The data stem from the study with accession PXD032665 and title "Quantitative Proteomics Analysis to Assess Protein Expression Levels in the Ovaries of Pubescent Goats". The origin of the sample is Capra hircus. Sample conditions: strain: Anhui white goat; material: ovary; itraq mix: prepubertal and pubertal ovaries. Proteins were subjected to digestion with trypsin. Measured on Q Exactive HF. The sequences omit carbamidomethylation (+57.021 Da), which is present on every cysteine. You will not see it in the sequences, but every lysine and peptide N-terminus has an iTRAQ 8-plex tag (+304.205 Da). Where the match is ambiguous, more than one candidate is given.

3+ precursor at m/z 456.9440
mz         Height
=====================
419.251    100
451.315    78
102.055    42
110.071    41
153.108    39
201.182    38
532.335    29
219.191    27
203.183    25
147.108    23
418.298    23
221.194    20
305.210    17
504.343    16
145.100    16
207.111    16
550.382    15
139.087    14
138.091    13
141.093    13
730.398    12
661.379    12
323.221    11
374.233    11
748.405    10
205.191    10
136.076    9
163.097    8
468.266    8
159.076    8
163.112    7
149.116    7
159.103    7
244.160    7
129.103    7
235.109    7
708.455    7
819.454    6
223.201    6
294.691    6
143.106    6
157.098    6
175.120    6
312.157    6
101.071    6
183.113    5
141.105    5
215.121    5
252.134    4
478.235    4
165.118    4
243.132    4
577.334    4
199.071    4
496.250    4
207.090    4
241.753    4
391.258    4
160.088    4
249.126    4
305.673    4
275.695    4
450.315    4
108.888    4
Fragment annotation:
451.315,y1 +K
550.382,y2 +V
275.695,y2++
708.455,y4 +SA
419.251,b1 +N
532.335,b2 +L
661.379,b3 +E
748.405,b4 +S
819.454,b5 +A
730.398,b4-H2O
391.258,a1
504.343,a2
102.055,immonium E
305.210,intact tag
Candidates:
  NLESAVK [98%]
Chemical formula: C46[13C]14H105N15[15N]2O18
Theoretical neutral mass: 1367.8234 Da
Error: -9.6 ppm
Explained intensity: 40%
Cleavages seen: 6 of 6
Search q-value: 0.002
Measured neutral mass: 1367.810 Da
Residues the ladder does not order: none